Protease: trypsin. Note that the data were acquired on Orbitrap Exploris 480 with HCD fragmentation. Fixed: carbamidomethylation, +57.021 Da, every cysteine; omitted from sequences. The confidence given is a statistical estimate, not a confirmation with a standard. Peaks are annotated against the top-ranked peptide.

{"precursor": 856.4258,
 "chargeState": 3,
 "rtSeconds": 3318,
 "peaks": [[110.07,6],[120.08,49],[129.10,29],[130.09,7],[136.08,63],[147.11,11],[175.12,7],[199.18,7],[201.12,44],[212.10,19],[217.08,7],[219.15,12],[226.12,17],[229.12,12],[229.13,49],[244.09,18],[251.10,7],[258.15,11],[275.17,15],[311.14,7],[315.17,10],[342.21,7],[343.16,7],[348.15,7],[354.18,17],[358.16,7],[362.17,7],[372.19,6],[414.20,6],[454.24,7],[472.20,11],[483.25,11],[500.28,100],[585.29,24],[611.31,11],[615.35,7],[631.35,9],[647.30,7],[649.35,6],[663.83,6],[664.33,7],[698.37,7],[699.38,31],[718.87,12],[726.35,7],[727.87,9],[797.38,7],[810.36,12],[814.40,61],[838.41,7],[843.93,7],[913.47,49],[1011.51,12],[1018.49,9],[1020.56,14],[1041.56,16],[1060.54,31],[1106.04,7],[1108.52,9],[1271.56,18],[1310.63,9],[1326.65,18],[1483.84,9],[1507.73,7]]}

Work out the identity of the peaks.
147.11 y1, 275.17 y2, 500.28 y4, 699.38 y6, 814.40 y7, 913.47 y8, 1060.54 y9, 1310.63 y11, 229.12 b2, 358.16 b3, 472.20 b4, 585.29 b5, 698.37 b6, 1041.56 b9, 1507.73 b13, 129.10 y1-18, 130.09 y1-17, 258.15 y2-17, 483.25 y4-17, 611.31 y5-17, 797.38 y7-17, 647.30 y11-17^2+, 1326.65 b12-18, 663.83 b12-18^2+, 201.12 a2, 217.08 int. SE, 226.12 int. QP, 244.09 int. EN, 251.10 int. SY, 311.14 int. YF, 354.18 int. QPQ, 362.17 int. FVD, 414.20 int. VDAQ, 120.08 imm. F, 136.08 imm. Y, 664.33 b12-18^2+ M+1

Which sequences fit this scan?
* DIENLIKSQSESYFVDAQPQQK: almost certain

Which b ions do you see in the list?
b2, b3, b4, b5, b6, b9 and b13.